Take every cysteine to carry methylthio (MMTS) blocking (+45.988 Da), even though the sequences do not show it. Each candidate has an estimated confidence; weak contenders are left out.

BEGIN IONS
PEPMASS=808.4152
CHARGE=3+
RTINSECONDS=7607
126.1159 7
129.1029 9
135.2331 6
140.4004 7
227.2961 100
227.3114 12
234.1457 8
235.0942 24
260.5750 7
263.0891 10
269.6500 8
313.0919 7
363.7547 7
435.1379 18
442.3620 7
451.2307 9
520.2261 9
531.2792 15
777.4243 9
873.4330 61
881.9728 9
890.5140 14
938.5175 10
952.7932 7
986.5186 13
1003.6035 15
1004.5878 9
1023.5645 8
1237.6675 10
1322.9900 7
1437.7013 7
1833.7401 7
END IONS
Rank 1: ICDGILNVLEAHLIPSASPAESK
ID confidence: 90%
Elemental formula: C105H175N27O34S2 | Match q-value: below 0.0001 | Neutral mass: 2422.224 Da | Stretches of unproven order: I1-C2, N7-L13, P15-S18, P19-E21, S22-K23
Peak identities: 129.10 y1-H2O, 234.15 y2, 235.09 a2, 263.09 b2, 435.14 b4, 451.23 LEAH internal, 531.28 y5, 873.43 y9, 881.97 y17²⁺, 938.52 y18²⁺, 986.52 y10, 1023.56 y20²⁺

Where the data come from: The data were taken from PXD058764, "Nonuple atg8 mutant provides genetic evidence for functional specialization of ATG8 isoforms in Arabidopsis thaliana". Organism: Arabidopsis thaliana. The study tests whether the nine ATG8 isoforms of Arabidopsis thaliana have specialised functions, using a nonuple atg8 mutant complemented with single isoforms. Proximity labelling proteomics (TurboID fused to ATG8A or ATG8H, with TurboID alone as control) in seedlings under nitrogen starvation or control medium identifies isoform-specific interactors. Recorded for this sample: strain: Col-0; material: seedlings, 7-day-old; extract: streptavidin pull-down of biotinylated proteins, on-bead trypsin digest. The sample was digested using trypsin. MS instrument: Orbitrap Exploris 480 | fragmentation: HCD.